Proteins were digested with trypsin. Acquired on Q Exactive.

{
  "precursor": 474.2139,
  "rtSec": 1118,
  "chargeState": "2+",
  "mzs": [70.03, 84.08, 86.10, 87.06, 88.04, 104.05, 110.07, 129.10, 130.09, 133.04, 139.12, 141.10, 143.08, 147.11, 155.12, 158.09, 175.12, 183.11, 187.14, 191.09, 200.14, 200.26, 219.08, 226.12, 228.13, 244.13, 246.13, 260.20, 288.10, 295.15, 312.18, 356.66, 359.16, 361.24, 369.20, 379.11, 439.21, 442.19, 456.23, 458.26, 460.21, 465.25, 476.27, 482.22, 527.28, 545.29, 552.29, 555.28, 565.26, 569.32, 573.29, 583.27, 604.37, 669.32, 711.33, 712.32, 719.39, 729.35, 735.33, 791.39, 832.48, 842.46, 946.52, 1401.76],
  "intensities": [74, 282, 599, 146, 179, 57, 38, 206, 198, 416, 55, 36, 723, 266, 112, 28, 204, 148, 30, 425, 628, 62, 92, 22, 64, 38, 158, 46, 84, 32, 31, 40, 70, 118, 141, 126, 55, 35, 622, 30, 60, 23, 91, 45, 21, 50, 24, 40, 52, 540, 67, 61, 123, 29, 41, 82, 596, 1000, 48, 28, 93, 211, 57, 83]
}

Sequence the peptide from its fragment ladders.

Taking the precursor at m/z 474.2139 with its charge of 2+, we get a neutral mass of 946.413 Da.

The y-ion series, read from the C-terminus, with a start of 19.018 (water plus a proton):
y1 175.12: +156.10 = R
y2 312.18: +137.06 = H
y3 369.20: +57.02 = G
y4 456.23: +87.03 = S
y5 569.32: +113.09 = L/I
y6 729.35: +160.03 = C(+57.02)
From the end of the y ladder to the whole peptide (MH+): 218.07 = a gap (could be A + M(+15.99), or M + S, in either order)

Take a proton (1.007) as the start and read the b series from the N-terminus:
b2 219.08: +218.07 = a gap (could be A + M(+15.99), or M + S, in either order)
b3 379.11: +160.03 = C(+57.02)

The steps fix <218.07>C[Carbamidomethyl]LSGHR, where a mass stands for residues that they leave open. Any L could be I.

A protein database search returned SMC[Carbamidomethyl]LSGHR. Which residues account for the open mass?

218.07: SM, 218.073 by calculation
The whole peptide comes to 946.411 Da, against 946.413 measured.

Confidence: confident
Identified fragments:
  175.12 y1
  312.18 y2
  369.20 y3
  456.23 y4
  569.32 y5
  729.35 y6
  219.08 b2
  379.11 b3
  158.09 y1-NH3
  295.15 y2-NH3
  439.21 y4-NH3
  552.29 y5-NH3
  711.33 y6-H2O
  712.32 y6-NH3
  356.66 y6-NH3 2+
  191.09 a2
  86.10 immonium L/I
  104.05 immonium M
  110.07 immonium H
  133.04 immonium C(cam)
Probable second peptide in the scan: NIDKDTIK (2+, m/z 473.76): y1 147.11, b2 228.13, y2 260.20, y3 361.24, y4 476.27, y5 604.37, y6 719.39, y7 832.48